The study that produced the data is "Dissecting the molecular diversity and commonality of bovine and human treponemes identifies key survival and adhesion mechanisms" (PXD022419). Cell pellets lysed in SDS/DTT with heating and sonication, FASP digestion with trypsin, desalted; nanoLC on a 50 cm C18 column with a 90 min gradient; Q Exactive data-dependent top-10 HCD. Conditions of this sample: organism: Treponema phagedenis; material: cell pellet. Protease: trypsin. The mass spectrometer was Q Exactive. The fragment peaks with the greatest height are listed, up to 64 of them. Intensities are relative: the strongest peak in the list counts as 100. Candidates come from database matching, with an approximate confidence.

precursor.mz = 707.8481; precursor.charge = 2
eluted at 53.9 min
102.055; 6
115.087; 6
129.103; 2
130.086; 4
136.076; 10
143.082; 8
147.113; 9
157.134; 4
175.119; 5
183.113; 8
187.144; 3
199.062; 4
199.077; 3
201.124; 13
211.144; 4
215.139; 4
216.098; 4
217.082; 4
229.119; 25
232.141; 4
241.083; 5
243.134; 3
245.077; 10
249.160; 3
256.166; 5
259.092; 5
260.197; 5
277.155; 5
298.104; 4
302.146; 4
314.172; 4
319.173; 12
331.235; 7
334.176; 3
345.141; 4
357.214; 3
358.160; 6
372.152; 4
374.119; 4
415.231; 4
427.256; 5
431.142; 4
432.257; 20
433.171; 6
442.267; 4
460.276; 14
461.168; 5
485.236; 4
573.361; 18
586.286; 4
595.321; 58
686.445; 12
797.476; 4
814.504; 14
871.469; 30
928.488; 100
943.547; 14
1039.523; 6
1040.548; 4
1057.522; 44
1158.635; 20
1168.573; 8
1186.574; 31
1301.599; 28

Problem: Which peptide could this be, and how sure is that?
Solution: LDEEGYLYLSGR - 0.99

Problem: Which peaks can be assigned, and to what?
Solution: 928.488 -> y8+; 595.321 -> y5+; 1186.574 -> y10+; 871.469 -> y7+; 1301.599 -> y11+; 229.119 -> b2+; 432.257 -> y4+; 201.124 -> a2+; 319.173 -> y3+; 136.076 -> immonium Y; 245.077 -> int DE; 1168.573 -> y10-H2O+; 358.160 -> b3+; 1039.523 -> y9-H2O+; 102.055 -> immonium E; 241.083 -> int EE-H2O; 277.155 -> int YL; 259.092 -> int EE; 175.119 -> y1+; 415.231 -> y4-NH3+; 232.141 -> y2+; 431.142 -> int DEEG; 374.119 -> int DEE; 302.146 -> y3-NH3+; 217.082 -> int DE-CO; 249.160 -> int YL-CO; 334.176 -> int GYL
Likely co-fragmented peptide: AALTNEQIIEAIK [z=2] - 143.082 -> b2+; 147.113 -> y1+; 256.166 -> b3+; 260.197 -> y2+; 331.235 -> y3+; 357.214 -> b4+; 460.276 -> y4+; 573.361 -> y5+; 686.445 -> y6+; 814.504 -> y7+; 943.547 -> y8+; 1158.635 -> y10+